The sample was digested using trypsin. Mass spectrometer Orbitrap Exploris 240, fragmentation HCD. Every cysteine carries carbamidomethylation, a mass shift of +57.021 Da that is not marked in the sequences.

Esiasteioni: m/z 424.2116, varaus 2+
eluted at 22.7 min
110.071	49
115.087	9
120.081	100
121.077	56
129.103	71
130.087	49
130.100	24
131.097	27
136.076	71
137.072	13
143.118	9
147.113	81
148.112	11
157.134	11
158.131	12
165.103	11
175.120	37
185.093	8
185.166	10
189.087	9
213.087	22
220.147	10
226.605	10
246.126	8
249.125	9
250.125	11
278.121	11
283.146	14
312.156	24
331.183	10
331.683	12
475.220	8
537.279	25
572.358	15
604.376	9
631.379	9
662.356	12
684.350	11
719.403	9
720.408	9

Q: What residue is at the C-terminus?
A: It is lysine (K).

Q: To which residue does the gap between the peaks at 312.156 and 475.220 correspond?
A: The gap amounts to 163.064; the matching residue is tyrosine (Y) at residue mass 163.063.

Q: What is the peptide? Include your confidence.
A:
1. DPVYPEK (prob. 0.90)

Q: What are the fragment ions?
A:
147.11,y1
129.10,y1-H2O
136.08,Imm-Y
130.09,y1-NH3
312.16,b3
213.09,b2
475.22,b4
185.09,a2